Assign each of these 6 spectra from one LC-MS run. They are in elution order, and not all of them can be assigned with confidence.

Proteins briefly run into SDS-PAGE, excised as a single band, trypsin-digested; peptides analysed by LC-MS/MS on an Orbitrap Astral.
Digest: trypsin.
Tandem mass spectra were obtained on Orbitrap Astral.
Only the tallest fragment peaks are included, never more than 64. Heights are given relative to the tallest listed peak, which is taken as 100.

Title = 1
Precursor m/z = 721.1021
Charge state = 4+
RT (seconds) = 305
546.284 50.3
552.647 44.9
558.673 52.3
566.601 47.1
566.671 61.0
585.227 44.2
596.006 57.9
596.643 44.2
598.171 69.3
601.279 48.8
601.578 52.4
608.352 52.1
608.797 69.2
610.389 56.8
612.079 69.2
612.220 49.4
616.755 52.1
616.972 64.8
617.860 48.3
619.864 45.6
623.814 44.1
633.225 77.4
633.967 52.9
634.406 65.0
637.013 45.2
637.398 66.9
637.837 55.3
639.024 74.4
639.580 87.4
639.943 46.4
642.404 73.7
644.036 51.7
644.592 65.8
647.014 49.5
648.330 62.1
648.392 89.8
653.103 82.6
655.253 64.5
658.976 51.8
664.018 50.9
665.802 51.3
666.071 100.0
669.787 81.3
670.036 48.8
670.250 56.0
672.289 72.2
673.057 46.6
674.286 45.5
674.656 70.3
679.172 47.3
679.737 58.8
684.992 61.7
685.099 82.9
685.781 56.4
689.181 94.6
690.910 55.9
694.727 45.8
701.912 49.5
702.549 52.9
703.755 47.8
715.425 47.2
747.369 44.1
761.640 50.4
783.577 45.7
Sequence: AGVAVADIEKLTVWGN(deam)HSPTM(ox)YADYR
Posterior probability: 0.45
Observed mass: 2880.379 Da
Annotated peaks: no ion series assigned

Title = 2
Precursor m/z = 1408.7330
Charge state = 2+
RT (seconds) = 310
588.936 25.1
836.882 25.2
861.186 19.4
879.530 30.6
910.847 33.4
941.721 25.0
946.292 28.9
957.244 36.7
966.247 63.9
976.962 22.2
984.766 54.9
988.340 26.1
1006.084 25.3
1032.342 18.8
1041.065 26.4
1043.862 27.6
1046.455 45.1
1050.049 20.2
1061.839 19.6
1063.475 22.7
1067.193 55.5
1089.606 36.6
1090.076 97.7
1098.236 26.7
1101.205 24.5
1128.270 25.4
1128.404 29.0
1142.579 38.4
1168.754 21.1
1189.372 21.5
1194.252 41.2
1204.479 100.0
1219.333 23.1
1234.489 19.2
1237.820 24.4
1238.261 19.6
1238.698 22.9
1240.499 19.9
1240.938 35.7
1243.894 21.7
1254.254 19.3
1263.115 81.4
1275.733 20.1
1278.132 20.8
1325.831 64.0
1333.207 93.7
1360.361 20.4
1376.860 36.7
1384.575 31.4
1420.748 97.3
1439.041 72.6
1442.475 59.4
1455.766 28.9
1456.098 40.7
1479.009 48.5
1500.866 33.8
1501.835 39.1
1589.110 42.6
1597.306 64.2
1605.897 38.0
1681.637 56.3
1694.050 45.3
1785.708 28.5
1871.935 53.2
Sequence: QDVKTWGDLGLTGDWAKKPVQLFGR as its M+1 isotope
Posterior probability: 0.35
Alternative assignments: QDVKTWGDLGLTGDWAKKPVQ(deam)LFGR, probability 0.20
The extra dalton could be deamidation or an isotope peak.
Observed mass: 2815.451 Da (M+1 peak)
Annotated peaks (first sequence): b20-NH3(2+) = 1090.076, y13 = 1501.835, b17 = 1871.935

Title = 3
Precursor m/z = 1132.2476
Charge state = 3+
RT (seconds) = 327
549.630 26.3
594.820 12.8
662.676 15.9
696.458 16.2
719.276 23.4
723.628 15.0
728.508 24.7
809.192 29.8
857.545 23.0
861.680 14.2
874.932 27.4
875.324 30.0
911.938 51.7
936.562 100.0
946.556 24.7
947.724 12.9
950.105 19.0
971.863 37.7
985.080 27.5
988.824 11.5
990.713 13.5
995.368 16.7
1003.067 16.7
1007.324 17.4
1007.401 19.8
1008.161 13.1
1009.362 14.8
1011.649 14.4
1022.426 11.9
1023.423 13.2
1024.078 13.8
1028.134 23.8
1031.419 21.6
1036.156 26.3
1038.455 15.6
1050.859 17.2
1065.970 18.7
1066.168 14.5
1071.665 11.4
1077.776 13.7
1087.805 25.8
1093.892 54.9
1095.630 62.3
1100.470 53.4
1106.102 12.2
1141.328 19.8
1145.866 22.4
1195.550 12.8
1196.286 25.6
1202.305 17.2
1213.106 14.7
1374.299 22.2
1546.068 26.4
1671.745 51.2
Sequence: LLLSLTQESQSEEIDC(cam)NDKDLFKAVDAALK as its M+1 isotope
Posterior probability: 0.60
Observed mass: 3393.721 Da (M+1 peak)
Annotated peaks: y16(2+) = 911.938

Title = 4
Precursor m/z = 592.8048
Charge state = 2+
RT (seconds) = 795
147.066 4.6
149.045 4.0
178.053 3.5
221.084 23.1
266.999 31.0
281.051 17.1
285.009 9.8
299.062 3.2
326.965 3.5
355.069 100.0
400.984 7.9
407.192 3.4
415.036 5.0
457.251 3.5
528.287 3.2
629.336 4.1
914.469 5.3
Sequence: AAQGDITAPGGAR
Posterior probability: 0.90
Error: +0.4 ppm; Bonds covered: 4 of 12; Observed mass: 1183.595 Da
Annotated peaks: y5 = 457.251, y6 = 528.287, y7 = 629.336, y10 = 914.469

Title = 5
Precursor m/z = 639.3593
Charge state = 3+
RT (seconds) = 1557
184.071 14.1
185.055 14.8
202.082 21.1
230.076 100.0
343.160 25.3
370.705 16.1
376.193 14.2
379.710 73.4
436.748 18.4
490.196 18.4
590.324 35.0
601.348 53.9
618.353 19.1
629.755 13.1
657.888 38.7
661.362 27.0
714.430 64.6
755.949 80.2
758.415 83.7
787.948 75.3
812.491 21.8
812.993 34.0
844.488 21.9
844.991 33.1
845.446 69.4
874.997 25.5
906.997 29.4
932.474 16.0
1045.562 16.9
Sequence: MLGQKLSIVTDKPQTTR
Posterior probability: 0.35
Observed mass: 1915.056 Da
Annotated peaks: b7-H2O(2+) = 370.705, b7(2+) = 379.710, b12(2+) = 657.888, b7 = 758.415, y7 = 845.446, y9 = 1045.562

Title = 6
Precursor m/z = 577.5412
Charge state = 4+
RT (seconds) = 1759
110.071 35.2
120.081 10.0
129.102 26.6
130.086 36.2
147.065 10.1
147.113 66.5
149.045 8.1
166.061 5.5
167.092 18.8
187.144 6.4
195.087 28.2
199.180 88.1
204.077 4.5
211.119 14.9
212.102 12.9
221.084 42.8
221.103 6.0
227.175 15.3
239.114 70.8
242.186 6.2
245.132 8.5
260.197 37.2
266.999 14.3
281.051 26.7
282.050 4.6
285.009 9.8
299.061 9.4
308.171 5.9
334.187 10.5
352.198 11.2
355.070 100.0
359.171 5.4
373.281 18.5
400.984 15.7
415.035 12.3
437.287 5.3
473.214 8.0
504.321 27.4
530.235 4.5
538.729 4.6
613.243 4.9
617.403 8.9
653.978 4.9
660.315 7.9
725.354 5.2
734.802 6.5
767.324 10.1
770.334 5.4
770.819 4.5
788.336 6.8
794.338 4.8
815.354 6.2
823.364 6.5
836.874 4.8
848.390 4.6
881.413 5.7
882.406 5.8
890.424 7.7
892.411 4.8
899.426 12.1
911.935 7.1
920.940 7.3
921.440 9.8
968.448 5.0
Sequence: IITHPNFNGNTLDNDIMLIK, carrying an aluminium ion in place of three protons (+23.958 Da) at an undetermined site
Posterior probability: 0.40
Observed mass: 2306.136 Da
Annotated peaks: immonium H = 110.071, immonium F = 120.081, y1-H2O = 129.102, y1-NH3 = 130.086, y1 = 147.113, y3(2+) = 187.144, a2 = 199.180, b2 = 227.175, y2-H2O = 242.186, y2 = 260.197, int(ITH-H2O) = 334.187, int(ITH) = 352.198, int(PNF) = 359.171, y3 = 373.281, int(PNFN) = 473.214, y4 = 504.321, int(PNFNG) = 530.235, y5 = 617.403, b15-H2O(2+) = 836.874